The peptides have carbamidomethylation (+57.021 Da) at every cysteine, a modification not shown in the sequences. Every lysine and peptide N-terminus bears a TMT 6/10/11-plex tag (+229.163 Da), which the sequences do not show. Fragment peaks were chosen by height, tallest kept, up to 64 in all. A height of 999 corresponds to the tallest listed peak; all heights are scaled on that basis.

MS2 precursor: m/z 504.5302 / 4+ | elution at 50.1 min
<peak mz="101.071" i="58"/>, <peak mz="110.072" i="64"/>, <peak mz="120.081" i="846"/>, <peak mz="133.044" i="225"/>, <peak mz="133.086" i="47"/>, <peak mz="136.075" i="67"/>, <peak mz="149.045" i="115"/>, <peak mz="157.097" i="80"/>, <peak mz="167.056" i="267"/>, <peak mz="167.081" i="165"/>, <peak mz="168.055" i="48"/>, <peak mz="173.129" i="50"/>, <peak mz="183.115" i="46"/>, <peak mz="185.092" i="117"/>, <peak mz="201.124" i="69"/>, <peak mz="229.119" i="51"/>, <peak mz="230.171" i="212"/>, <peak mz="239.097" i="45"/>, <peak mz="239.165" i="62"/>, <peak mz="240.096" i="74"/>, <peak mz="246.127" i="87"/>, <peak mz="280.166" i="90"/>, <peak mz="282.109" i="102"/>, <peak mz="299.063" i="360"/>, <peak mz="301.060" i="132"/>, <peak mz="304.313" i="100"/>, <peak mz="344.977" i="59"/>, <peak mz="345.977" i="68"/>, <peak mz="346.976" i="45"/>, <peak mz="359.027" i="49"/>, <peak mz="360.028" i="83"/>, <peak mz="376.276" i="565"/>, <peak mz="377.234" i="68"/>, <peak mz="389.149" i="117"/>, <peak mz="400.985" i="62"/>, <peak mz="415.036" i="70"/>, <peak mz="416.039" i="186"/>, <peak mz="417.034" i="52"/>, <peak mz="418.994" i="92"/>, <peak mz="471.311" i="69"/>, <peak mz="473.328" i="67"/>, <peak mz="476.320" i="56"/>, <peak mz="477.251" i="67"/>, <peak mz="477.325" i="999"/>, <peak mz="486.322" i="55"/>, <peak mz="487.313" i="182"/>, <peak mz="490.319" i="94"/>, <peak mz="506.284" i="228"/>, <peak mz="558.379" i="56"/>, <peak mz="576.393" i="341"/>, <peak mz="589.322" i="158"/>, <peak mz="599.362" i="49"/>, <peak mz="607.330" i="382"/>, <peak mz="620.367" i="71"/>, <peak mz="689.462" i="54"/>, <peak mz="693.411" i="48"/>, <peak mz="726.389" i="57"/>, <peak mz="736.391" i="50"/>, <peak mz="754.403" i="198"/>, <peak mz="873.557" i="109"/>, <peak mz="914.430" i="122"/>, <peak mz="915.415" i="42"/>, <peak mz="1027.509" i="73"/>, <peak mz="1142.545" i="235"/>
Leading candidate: FETFCLDPSLVTK
Reliability: 99%
PTMs: only the fixed ones; Molecular formula: C87[13C]8H149N17[15N]2O26S; Mass error: +3.3 ppm; Bonds covered: 11 of 12; Precursor neutral mass: 2014.092 Da; Order taken from the database: P8-S9
Fragment annotation: 120.081 -> F immonium, 133.044 -> C(cam) immonium, 157.097 -> PS-CO internal, 167.081 -> PS-H2O internal, 173.129 -> SL-CO internal, 185.092 -> PS internal, 201.124 -> SL internal, 229.119 -> LD internal, 230.171 -> cleaved tag, 239.165 -> y2 2+, 376.276 -> y1, 377.234 -> b1, 389.149 -> CLD internal, 477.325 -> y2, 506.284 -> b2, 558.379 -> y3-H2O, 576.393 -> y3, 589.322 -> b3-H2O, 607.330 -> b3, 689.462 -> y4, 736.391 -> b4-H2O, 754.403 -> b4, 873.557 -> y6, 914.430 -> b5, 1027.509 -> b6, 1142.545 -> b7

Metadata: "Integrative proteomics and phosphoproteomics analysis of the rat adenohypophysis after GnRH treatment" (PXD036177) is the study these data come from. Taxon: Rattus norvegicus. The protein sample was treated with trypsin for digestion. For these measurements the instrument was Q Exactive HF and fragmentation was done by HCD.